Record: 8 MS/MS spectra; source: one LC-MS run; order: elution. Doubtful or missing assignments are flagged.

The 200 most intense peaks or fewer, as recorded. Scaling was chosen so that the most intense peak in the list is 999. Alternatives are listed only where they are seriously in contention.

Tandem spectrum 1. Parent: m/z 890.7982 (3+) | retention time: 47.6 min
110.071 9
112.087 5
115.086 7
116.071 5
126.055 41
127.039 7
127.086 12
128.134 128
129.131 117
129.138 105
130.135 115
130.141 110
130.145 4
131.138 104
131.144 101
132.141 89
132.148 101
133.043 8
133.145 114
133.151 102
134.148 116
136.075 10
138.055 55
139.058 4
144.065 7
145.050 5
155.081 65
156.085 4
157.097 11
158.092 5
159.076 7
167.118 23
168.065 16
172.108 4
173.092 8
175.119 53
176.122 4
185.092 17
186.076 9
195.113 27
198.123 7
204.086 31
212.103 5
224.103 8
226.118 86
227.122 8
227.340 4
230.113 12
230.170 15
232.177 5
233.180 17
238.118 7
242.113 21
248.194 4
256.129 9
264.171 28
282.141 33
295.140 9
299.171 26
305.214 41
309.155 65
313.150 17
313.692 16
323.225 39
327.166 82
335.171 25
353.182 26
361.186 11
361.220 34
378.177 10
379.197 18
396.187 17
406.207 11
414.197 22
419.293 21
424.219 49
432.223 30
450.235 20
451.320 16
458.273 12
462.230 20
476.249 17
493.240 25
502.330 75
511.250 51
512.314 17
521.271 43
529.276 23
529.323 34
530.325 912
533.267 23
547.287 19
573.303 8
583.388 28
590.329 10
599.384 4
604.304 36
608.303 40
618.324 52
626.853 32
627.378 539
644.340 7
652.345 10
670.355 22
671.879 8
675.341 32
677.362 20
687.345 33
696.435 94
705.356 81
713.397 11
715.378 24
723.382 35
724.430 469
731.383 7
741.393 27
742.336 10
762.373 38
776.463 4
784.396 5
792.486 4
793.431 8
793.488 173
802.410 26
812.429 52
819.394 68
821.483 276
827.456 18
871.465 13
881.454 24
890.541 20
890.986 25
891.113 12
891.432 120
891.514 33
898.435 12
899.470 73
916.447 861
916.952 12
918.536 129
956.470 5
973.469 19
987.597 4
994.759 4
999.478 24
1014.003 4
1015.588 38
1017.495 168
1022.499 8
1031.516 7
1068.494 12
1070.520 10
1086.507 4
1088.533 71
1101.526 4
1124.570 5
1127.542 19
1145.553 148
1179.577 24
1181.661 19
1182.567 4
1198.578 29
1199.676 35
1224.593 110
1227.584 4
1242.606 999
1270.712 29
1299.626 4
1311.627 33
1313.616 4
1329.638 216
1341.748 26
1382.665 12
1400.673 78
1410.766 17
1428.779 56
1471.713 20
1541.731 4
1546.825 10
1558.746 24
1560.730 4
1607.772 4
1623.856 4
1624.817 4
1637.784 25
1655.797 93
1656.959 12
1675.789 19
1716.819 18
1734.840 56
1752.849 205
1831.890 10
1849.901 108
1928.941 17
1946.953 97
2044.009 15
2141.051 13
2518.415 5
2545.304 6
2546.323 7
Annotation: nothing assigned
Putative IDs: no reliable match

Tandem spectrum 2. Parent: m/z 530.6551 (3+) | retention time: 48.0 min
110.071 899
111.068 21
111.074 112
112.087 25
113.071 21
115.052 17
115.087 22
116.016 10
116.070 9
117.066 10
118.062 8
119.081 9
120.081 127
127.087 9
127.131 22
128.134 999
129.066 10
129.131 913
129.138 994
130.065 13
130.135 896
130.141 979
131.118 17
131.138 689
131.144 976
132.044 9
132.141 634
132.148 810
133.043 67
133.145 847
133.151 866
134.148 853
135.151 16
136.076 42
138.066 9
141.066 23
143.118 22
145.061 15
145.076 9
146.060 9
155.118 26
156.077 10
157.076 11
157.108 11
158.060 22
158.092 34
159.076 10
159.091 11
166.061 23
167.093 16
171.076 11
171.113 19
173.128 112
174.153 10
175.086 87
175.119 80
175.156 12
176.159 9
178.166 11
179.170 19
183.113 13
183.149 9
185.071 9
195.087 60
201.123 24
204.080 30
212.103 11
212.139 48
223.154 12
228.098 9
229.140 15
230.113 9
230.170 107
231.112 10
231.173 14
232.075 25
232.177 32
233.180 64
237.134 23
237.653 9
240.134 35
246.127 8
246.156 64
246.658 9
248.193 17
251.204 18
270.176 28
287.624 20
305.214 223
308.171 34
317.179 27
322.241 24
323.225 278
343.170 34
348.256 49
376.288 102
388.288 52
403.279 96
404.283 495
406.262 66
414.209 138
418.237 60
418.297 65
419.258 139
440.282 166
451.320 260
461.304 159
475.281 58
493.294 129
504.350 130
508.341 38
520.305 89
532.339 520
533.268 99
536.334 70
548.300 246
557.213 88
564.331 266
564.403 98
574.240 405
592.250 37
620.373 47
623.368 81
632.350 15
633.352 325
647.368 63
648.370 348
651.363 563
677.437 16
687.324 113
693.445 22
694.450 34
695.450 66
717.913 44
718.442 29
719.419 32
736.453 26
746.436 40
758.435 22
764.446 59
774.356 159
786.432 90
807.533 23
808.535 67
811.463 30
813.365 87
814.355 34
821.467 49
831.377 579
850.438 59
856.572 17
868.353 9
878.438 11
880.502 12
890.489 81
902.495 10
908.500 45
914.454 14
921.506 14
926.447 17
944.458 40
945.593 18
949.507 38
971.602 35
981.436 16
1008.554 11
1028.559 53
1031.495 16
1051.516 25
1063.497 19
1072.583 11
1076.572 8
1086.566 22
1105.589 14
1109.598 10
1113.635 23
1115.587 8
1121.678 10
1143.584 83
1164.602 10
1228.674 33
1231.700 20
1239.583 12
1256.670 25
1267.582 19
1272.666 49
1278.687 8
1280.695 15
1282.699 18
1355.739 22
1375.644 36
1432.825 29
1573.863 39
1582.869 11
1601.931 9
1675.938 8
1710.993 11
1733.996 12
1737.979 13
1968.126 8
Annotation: nothing assigned
Putative IDs: none found

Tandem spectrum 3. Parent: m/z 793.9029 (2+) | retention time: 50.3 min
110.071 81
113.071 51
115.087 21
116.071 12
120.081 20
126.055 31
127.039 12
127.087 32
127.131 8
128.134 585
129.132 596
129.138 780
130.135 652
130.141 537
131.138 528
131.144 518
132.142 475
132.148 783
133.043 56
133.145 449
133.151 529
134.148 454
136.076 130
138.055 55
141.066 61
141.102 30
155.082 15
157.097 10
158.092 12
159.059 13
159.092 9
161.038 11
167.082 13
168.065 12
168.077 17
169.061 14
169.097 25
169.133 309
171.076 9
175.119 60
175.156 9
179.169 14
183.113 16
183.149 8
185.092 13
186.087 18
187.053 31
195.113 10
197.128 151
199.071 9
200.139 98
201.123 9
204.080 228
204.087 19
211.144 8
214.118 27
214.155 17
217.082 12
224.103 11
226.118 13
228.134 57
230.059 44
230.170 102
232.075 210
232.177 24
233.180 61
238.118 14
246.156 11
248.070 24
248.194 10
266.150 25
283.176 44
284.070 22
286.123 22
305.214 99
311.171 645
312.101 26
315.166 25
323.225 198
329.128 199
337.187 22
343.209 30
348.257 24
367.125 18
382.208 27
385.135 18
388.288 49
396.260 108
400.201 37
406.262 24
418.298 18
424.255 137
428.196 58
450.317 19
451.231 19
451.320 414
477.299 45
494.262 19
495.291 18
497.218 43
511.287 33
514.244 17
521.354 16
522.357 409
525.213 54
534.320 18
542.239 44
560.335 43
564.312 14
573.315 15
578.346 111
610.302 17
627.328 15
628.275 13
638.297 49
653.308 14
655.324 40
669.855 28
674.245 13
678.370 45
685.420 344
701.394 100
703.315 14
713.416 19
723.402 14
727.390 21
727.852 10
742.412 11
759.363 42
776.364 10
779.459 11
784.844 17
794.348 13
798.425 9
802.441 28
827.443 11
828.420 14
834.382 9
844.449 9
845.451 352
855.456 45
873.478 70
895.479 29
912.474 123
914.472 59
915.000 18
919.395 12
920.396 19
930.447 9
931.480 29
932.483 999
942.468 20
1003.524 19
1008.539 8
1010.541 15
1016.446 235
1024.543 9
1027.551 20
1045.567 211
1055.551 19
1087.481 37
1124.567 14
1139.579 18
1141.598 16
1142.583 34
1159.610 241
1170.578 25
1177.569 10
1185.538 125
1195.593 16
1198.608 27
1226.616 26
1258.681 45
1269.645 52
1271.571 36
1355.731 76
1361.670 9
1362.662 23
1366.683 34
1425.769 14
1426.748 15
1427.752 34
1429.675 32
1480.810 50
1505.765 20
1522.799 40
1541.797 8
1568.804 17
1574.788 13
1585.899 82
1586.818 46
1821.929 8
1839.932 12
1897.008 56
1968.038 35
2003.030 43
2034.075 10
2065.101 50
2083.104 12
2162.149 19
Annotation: nothing assigned
Putative IDs: none found

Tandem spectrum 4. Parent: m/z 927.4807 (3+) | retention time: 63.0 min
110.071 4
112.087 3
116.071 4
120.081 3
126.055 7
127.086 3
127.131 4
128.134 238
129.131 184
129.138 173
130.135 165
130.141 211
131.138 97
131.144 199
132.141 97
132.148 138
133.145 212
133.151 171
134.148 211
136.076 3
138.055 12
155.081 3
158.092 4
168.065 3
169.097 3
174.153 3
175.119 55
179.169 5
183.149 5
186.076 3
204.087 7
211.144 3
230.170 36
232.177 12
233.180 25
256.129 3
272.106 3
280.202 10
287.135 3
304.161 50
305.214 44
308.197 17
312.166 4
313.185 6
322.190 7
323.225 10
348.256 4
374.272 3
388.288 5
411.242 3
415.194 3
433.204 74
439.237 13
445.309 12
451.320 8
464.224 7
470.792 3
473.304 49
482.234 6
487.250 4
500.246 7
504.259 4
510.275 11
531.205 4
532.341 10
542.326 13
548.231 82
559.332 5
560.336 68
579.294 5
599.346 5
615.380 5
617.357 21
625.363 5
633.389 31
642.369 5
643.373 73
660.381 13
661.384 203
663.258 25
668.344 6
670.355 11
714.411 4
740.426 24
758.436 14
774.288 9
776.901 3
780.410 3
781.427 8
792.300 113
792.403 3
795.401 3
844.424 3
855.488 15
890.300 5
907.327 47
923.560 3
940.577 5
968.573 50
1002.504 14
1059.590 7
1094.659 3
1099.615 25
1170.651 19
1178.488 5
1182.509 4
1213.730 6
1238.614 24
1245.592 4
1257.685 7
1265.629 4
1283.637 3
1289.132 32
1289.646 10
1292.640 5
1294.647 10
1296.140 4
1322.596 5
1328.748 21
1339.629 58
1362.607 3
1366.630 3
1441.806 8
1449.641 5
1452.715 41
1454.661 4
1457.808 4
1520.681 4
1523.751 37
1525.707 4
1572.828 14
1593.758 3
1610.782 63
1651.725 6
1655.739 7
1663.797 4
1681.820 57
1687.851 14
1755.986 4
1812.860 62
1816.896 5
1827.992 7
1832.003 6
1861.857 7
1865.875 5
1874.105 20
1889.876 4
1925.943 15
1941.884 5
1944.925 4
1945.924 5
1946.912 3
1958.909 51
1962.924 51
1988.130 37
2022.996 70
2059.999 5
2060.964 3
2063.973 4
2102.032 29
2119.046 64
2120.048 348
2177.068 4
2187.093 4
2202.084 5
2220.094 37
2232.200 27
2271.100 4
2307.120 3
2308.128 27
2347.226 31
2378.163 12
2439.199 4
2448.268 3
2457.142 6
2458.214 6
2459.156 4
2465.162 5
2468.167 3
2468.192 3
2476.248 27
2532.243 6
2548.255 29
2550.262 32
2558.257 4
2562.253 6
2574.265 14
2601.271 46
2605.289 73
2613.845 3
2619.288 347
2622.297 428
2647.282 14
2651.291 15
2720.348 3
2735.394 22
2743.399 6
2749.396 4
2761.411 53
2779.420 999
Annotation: nothing assigned
Putative IDs: no reliable match

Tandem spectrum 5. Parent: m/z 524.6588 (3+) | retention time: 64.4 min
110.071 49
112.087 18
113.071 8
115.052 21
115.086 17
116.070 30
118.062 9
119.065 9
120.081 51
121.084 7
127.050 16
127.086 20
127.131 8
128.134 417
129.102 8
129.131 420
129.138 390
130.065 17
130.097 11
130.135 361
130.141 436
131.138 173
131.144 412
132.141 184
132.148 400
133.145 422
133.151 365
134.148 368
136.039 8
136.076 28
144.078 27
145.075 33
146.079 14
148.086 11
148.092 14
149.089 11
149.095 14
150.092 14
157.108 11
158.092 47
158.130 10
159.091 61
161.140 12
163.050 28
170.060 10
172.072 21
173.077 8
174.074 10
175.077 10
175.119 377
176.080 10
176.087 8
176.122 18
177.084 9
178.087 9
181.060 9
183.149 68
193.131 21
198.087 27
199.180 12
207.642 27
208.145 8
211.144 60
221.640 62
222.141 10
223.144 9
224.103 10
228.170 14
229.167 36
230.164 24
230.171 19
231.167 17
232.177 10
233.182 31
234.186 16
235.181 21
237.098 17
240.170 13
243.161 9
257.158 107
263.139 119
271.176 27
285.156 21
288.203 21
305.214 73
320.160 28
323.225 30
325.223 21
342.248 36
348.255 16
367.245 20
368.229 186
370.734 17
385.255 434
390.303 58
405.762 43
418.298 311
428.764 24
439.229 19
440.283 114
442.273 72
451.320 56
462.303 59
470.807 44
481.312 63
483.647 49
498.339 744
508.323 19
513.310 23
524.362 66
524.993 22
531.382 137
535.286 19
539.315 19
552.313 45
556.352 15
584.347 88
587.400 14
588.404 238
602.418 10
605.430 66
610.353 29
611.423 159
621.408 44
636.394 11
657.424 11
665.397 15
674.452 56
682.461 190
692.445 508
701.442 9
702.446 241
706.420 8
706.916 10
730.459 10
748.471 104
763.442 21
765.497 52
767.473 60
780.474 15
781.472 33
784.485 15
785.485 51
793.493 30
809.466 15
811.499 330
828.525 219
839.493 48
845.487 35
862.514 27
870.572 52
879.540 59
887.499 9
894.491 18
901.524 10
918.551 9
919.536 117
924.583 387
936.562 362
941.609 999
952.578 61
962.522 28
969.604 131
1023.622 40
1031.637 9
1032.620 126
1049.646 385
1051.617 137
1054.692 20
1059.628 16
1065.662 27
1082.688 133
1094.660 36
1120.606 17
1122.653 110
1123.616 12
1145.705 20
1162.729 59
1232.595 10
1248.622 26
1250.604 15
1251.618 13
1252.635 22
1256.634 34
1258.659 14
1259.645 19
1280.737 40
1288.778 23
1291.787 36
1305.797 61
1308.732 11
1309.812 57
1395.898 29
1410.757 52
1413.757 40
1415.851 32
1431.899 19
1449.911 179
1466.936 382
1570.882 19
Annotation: 175.119 [y1], 288.203 [y2], 385.255 [y3], 193.131 [y3^2+], 442.273 [y4], 221.640 [y4^2+], 784.485 [y7], 513.310 [y9^2+], 418.298 [b1], 157.108 [y1-H2O], 158.092 [y1-NH3], 271.176 [y2-NH3], 367.245 [y3-H2O], 368.229 [y3-NH3], 440.283 [y8-H2O^2+], 390.303 [a1], 112.087 [imm. R-NH3], 305.214 [tag ion], 127.131 [tag reporter], 128.134 [tag reporter], 129.131 [tag reporter], 129.138 [tag reporter], 130.135 [tag reporter], 130.141 [tag reporter], 131.138 [tag reporter], 131.144 [tag reporter], 132.141 [tag reporter], 132.148 [tag reporter], 133.145 [tag reporter], 133.151 [tag reporter], 134.148 [tag reporter], 176.122 [y1 13C], 222.141 [y4^2+ 13C]
Putative IDs:
1. [TMTpro]-LEQISVRGPIR - very low

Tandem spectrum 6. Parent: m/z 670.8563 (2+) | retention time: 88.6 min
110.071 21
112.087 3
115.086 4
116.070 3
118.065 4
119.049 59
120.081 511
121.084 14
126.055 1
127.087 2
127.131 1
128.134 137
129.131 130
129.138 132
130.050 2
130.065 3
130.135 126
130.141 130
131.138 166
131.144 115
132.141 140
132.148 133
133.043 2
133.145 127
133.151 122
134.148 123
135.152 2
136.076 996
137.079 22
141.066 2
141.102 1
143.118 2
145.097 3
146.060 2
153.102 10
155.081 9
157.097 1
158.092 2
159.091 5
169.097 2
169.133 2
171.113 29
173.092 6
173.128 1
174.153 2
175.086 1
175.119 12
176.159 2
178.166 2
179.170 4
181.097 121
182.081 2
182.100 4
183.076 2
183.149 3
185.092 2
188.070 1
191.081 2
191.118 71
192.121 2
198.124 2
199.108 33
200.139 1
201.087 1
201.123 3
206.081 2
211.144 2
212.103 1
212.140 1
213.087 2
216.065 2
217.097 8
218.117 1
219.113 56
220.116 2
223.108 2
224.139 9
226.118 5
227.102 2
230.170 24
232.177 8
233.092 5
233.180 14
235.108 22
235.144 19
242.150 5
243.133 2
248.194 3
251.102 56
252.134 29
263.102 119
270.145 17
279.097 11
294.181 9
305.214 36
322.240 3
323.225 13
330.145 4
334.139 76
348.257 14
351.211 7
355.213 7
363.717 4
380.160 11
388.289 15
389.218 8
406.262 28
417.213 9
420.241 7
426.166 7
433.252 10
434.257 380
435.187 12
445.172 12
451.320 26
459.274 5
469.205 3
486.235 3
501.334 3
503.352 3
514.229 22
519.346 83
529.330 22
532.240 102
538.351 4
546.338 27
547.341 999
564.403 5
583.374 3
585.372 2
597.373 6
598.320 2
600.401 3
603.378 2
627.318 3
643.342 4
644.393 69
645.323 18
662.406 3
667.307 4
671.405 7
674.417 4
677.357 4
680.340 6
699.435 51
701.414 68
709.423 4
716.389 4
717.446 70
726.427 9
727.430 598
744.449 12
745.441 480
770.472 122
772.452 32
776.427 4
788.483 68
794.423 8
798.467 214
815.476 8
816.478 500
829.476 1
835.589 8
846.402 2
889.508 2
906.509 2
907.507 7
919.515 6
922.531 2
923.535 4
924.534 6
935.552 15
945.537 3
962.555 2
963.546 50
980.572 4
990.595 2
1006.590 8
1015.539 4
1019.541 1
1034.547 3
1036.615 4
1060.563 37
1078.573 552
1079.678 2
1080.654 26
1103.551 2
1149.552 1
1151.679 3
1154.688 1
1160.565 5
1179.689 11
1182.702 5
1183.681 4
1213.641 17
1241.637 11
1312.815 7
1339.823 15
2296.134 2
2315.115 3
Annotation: nothing assigned
Putative IDs: unidentified

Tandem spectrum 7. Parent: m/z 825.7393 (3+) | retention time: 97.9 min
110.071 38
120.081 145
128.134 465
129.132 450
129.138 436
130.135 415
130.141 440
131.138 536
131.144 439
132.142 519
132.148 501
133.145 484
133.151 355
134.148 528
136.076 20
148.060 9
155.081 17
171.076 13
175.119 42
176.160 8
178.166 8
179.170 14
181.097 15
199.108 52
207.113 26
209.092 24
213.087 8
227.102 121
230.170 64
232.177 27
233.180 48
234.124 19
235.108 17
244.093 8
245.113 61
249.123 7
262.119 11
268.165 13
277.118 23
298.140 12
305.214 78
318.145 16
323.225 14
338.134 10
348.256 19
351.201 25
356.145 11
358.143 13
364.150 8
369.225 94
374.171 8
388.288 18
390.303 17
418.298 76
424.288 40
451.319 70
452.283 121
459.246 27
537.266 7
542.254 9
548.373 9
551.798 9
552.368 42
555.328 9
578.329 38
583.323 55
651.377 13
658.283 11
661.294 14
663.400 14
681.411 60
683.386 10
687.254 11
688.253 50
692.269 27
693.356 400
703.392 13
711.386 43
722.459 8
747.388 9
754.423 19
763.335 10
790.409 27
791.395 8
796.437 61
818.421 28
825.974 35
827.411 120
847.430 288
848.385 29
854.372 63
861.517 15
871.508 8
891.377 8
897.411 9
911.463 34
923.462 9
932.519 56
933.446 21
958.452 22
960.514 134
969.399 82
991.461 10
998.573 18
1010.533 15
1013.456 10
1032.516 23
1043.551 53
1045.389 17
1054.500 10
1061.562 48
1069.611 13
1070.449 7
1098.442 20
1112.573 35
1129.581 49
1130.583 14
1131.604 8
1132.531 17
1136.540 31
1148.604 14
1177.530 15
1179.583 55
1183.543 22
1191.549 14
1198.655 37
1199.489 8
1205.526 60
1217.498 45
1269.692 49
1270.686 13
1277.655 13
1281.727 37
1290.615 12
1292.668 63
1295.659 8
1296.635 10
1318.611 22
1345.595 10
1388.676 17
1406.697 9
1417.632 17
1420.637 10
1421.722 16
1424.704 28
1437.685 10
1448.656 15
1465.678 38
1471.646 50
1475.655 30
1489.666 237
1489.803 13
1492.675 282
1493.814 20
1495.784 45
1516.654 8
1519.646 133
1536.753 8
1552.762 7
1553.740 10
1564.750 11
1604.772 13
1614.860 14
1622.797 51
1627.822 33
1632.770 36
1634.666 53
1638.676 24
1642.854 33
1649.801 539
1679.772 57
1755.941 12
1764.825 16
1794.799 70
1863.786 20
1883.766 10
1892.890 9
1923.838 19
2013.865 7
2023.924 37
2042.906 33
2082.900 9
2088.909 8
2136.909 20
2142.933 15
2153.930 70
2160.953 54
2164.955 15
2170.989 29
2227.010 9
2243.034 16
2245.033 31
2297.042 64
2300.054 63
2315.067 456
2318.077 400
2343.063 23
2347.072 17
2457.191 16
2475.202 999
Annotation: nothing assigned
Putative IDs: unidentified

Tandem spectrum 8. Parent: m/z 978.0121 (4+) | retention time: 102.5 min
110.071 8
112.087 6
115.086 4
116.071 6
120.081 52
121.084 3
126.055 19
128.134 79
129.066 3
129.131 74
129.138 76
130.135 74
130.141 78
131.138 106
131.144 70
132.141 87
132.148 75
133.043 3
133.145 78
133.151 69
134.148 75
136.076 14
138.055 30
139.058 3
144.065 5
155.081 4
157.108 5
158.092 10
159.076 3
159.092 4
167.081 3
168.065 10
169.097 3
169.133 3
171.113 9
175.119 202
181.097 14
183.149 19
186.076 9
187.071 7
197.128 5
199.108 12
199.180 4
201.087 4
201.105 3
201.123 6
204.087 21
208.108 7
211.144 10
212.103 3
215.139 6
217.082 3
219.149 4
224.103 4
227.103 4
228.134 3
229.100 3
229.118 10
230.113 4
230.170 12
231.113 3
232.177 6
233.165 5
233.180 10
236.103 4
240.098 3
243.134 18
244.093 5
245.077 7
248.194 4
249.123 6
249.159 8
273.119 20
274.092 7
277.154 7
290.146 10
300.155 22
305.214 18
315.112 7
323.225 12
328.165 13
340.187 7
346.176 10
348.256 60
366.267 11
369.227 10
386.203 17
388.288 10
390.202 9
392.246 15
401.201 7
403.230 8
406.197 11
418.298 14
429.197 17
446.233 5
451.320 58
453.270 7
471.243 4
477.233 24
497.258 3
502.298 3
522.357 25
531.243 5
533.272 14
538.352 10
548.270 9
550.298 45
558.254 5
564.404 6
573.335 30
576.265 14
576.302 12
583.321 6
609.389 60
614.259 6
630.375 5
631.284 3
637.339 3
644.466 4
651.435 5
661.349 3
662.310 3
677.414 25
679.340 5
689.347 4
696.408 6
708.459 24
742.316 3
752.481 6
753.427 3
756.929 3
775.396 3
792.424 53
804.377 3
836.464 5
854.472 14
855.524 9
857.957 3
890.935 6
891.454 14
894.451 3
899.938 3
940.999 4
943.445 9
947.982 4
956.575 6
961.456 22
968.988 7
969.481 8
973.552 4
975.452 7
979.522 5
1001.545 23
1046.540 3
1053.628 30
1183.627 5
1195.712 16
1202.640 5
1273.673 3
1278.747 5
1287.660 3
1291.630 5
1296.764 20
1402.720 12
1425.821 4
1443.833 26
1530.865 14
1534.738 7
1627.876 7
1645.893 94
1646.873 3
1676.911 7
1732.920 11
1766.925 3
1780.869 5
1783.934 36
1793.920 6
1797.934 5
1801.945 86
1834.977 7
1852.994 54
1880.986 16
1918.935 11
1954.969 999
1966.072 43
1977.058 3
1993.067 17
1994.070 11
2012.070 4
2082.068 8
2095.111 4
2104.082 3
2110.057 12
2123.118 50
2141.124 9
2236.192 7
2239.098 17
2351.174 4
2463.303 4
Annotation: nothing assigned
Putative IDs: no reliable match

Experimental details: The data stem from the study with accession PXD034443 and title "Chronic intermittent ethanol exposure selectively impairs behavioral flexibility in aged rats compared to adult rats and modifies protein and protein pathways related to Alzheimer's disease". The biological source of the sample is Rattus norvegicus. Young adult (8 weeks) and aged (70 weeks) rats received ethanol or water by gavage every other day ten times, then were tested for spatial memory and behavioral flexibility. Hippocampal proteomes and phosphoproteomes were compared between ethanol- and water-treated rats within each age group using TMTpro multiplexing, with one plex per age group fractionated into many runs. Sample conditions: material: hippocampus; time: aged (70 weeks old at start); tmt mix: ethanol gavage and water gavage rats; fraction: 23. Protein cleavage by trypsin. The instrument used was Q Exactive HF.